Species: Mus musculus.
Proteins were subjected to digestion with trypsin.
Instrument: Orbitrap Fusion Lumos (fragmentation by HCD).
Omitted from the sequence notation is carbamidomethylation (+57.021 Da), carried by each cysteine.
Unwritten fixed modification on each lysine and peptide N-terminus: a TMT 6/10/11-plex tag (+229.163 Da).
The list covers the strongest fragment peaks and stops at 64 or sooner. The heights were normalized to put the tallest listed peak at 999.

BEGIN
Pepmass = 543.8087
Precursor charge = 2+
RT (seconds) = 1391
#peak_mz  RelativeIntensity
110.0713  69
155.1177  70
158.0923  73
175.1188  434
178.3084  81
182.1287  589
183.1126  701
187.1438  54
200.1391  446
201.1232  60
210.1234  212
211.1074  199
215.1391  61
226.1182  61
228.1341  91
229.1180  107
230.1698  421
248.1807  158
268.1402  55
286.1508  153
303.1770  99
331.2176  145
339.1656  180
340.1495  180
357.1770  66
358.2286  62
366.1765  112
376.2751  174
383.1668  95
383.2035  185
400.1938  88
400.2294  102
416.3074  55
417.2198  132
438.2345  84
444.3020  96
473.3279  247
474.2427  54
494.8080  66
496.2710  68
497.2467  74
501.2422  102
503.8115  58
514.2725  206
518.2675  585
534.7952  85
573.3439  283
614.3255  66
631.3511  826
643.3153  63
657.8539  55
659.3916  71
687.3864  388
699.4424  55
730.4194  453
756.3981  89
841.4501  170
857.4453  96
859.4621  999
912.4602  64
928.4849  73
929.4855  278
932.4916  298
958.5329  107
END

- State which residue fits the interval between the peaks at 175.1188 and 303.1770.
  Difference 128.0582, in line with glutamine (Q) (residue mass 128.0586).

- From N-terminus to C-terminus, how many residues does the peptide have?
  The peptide has 7 residues.

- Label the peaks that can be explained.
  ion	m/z
y1 +R	175.1188
y2 +Q	303.1770
y3 +P	400.2294
y4 +N	514.2725
y5 +E	643.3153
y6 +L	756.3981
b1 +T	331.2176
b2 +L	444.3020
b3 +E	573.3439
b4 +N	687.3864
y1-NH3	158.0923
y2-NH3	286.1508
y3-NH3	383.2035
y4-NH3	497.2467
a2	416.3074
a4	659.3916
int LEN-H2O	339.1656
int LEN	357.1770
intact tag	230.1698

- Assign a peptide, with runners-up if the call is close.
  TLENPQR
Reliability: confident, 99%